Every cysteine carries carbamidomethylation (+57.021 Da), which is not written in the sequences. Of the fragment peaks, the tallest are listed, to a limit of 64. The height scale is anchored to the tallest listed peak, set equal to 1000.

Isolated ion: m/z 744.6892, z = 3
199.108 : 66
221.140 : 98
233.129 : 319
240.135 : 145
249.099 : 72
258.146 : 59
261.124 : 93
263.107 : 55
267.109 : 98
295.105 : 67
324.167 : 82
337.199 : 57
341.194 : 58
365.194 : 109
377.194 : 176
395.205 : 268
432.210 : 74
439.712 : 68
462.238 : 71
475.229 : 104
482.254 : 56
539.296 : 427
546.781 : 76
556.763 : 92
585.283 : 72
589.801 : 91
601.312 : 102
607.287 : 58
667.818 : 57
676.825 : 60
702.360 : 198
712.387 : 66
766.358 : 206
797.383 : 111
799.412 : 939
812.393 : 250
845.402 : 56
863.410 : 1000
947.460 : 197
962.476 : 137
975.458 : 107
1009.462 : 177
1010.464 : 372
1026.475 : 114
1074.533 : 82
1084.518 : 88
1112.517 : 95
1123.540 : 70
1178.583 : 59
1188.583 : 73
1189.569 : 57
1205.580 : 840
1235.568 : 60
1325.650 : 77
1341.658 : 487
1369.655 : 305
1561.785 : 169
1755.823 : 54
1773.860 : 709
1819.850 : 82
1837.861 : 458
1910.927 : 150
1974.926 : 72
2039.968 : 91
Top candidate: KEHPDRDLTNYPYPSRPM(+15.99) (firm, 98%)
Calculated monoisotopic mass: 2231.0430 Da | Precursor mass error: +1.3 ppm | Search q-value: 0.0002 | Source protein: ATP synthase F(0) complex subunit B1, mitochondrial (asb-1, Q20053) | Protein's organism: Caenorhabditis elegans | Precursor neutral mass: 2231.046 Da
Matched peaks:
  199.108 y2-CH4SO
  240.135 b2-H2O
  258.146 b2
  263.107 y2
  341.194 internal-PSR
  377.194 b3-H2O
  395.205 b3
  432.210 y7++
  439.712 b7++
  475.229 b4-NH3
  539.296 y5-CH4SO
  546.781 b9++
  585.283 y5-H2O
  601.312 internal-PYPSR
  607.287 b5
  676.825 b11-NH3++
  702.360 y6-CH4SO
  766.358 y6
  799.412 y7-CH4SO
  845.402 y7-H2O
  863.410 y7
  962.476 y8-CH4SO
  1026.475 y8
  1074.533 b9-H2O
  1188.583 b10-H2O
  1189.569 b10-NH3
  1341.658 a11
  1369.655 b11
  1561.785 y13-CH4SO
  1773.860 y15-CH4SO
  1819.850 y15-H2O
  1837.861 y15
  1910.927 y16-CH4SO
  1974.926 y16
  2039.968 y17-CH4SO

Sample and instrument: The sample material stems from Caenorhabditis elegans. Sample conditions: strain: syp-4::ha(ie29); gfp::cosa-1(meIs8); genotype: HA-tagged SYP-4, GFP-tagged COSA-1; material: meiotic nuclei from germline; time: young adult (48 hours after L1); medium: peptone-enriched nematode growth medium with E. coli OP50; treatment: bait: anti-HA antibody (SYP-4::HA); extract: anti-HA immunoprecipitation, in-gel digestion. Protein cleavage by chymotrypsin.